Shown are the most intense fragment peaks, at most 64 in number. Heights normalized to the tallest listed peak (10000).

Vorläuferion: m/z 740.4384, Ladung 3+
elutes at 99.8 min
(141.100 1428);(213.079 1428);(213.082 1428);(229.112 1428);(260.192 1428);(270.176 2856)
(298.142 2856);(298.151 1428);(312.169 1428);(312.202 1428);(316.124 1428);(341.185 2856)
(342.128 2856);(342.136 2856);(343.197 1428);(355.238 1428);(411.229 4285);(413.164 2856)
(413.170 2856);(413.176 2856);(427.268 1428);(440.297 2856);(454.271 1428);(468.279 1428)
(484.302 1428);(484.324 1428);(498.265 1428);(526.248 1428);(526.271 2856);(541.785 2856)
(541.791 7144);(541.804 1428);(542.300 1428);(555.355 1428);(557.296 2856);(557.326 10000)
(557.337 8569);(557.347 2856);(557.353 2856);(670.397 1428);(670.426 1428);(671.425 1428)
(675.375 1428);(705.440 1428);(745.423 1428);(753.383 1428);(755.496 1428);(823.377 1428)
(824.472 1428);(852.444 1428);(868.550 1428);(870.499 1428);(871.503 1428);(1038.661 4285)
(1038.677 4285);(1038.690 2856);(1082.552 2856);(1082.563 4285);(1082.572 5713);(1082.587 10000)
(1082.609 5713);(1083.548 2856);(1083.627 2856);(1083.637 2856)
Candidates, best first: {"VAVLGLTSLLAVPDEALPAEIK": "probable"}
Formula: C102H175N23O31
Mass error: +4.9 ppm
Share of listed intensity explained: 27%
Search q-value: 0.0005
Organism: Chlamydomonas reinhardtii
Measured neutral mass: 2218.293 Da
Stretches of unproven order: V1-V3, L4-A11, P13-D14, E15-A16, P18-E20, I21-K22
Assigned peaks:
ion	m/z
y5	557.326
y10^2+	541.791
y10	1082.572
b11	1038.661
b3	270.176
internal-PAE	298.142
internal-PDE	342.128
internal-PDEA	413.164
y2	260.192
internal-PDEAL	526.248
y6	670.426
y8	870.499
y8 isotope	871.503

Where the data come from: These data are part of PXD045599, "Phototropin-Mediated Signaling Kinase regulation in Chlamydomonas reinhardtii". Sample origin: Chlamydomonas reinhardtii. Phosphoproteomics of Chlamydomonas reinhardtii wild type and phototropin mutant cells to find kinases in the phototropin signaling pathway. Cells were dark acclimated and then exposed to blue light. Proteolysis: trypsin. Run on TripleTOF 5600.